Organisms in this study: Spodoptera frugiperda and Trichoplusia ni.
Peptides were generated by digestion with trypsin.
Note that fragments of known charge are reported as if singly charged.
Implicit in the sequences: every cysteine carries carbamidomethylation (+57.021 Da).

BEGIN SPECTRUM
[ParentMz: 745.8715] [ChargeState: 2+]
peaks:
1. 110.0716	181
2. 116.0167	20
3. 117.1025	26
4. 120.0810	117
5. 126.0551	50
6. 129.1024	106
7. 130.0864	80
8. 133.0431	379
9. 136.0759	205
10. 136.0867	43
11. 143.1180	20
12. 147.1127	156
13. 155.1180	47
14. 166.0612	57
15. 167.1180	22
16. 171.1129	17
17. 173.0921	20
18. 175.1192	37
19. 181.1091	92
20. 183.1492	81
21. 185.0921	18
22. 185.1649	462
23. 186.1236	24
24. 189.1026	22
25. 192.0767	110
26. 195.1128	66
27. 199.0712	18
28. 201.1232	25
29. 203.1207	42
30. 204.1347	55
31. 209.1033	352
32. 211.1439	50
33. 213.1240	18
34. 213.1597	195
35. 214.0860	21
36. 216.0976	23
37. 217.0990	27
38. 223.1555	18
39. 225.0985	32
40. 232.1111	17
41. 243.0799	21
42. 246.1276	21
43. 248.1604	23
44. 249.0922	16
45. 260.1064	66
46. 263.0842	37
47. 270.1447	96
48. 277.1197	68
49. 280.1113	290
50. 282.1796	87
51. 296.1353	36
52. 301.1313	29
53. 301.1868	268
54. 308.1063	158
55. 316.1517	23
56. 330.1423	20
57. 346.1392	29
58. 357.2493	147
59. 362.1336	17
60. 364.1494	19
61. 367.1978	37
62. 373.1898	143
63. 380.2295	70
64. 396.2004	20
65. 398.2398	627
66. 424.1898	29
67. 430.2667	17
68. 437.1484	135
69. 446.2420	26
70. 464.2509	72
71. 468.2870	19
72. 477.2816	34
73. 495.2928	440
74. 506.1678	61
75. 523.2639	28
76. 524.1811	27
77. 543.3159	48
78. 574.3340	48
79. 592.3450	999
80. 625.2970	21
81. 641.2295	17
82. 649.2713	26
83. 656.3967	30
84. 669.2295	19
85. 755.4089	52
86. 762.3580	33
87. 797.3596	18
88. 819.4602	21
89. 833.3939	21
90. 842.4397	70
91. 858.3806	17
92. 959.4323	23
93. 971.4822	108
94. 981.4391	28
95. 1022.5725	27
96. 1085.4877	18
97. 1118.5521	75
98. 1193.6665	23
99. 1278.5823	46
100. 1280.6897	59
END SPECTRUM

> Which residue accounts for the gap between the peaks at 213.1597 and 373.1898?
Peak-to-peak difference 160.0301; matches cysteine (C) with carbamidomethylation, residue mass 160.0306.

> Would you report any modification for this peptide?
No reportable modification.

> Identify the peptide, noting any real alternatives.
1. IVCFESYPPPPGK, 99%

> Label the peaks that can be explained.
120.0810  F immonium
129.1024  y1-H2O
130.0864  y1-NH3
133.0431  C(cam) immonium
136.0759  Y immonium
147.1127  y1
167.1180  int. PP-CO
185.1649  a2
186.1236  y2-H2O
195.1128  int. PP
204.1347  y2
213.1597  b2
232.1111  int. VC-CO
260.1064  int. VC
277.1197  int. FE
280.1113  int. CF-CO
301.1868  y3
308.1063  int. CF
346.1392  int. FES-H2O
364.1494  int. FES
373.1898  b3
380.2295  y4-H2O
398.2398  y4
437.1484  int. CFE
446.2420  int. PPPPG
495.2928  y5
524.1811  int. CFES
592.3450  y6
755.4089  y7
842.4397  y8
971.4822  y9
1118.5521  y10
1278.5823  y11

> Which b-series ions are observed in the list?
b2 and b3.